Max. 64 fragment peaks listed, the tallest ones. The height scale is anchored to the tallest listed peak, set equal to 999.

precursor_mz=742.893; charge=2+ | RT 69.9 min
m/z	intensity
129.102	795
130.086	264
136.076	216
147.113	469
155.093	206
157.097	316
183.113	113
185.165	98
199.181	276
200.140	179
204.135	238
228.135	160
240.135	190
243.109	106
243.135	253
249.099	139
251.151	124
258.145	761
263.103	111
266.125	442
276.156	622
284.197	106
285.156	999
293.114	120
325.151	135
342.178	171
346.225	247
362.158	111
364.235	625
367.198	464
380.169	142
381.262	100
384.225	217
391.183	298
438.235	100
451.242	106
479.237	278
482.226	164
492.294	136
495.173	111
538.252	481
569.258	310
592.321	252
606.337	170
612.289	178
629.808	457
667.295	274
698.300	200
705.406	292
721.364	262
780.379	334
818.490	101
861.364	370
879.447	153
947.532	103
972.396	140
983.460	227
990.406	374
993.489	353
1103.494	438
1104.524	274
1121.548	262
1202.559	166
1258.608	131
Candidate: LIHQNVLEFDEK
Match confidence: 0.99
Mods: none | Matched intensity: 56% | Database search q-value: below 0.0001 | Organism: Fusobacterium nucleatum | Observed mass: 1483.771 Da
Fragment annotation:
129.102  y1-18
130.086  y1-17
147.113  y1
199.181  a2
243.109  internal-QN
243.135  internal-LE
251.151  internal-IH
258.145  y2-18
263.103  internal-FD
266.125  internal-HQ
276.156  y2
342.178  internal-QNV
346.225  b3-18
364.235  b3
380.169  internal-HQN
391.183  y3
479.237  internal-HQNV
492.294  b4
538.252  y4
606.337  b5
629.808  y10^2+
667.295  y5
705.406  b6
780.379  y6
818.490  b7
879.447  y7
947.532  b8
993.489  y8
1104.524  y9-17
1121.548  y9
1258.608  y10
Probable co-eluting peptide: GVQVIEYESDYGK/2 at m/z 743.86, with b2 157.097, y2 204.135, b3 285.156, y3 367.198, b4 384.225, y4 482.226, y5 569.258, y6 698.300, y7 861.364, y8 990.406, y9 1103.494, y10 1202.559

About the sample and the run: The sample is from Fusobacterium nucleatum subsp. nucleatum ATCC 23726. Sample conditions: strain: ATCC 23726; material: cells; genome: NZ_CP028109.1. Enzyme: trypsin. The instrument was Orbitrap Fusion, and the fragmentation method was HCD.